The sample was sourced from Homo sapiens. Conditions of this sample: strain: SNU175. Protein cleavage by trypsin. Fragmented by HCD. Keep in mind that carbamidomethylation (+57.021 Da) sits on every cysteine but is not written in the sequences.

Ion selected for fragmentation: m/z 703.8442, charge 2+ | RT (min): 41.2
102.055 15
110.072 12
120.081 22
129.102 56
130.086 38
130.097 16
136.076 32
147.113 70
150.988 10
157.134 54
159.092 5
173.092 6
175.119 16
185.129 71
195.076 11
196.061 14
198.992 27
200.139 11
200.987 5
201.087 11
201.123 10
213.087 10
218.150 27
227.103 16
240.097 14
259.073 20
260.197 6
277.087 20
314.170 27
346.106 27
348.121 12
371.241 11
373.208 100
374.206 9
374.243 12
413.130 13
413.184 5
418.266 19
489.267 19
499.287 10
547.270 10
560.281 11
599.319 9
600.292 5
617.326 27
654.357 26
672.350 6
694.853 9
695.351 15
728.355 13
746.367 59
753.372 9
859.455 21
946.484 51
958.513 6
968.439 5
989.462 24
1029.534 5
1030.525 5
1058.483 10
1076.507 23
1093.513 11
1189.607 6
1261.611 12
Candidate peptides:
  LAEM[+15.9949]SLEQDNIK - confident, 99%
PTMs: oxidation on M4
Chemical formula: C58H99N15O23S
Theoretical neutral mass: 1405.6759 Da
Error: -1.5 ppm
Backbone bonds with an ion: 10 of 11
Organism: Homo sapiens
Neutral mass: 1405.674 Da
Ion assignments:
ion	m/z
immonium E	102.06
y1-H2O	129.10
y1-NH3	130.09
y1	147.11
a2	157.13
int(AE-CO)	173.09
b2	185.13
int(AE)	201.09
int(SL)	201.12
int(EM[+15.9949]-H2O)	259.07
y2	260.20
int(EM[+15.9949])	277.09
b3	314.17
int(AEM[+15.9949])	348.12
y3	374.24
y4	489.27
y5-H2O	599.32
y5	617.33
y6-H2O	728.36
y6	746.37
y7	859.46
y8	946.48
y9	1093.51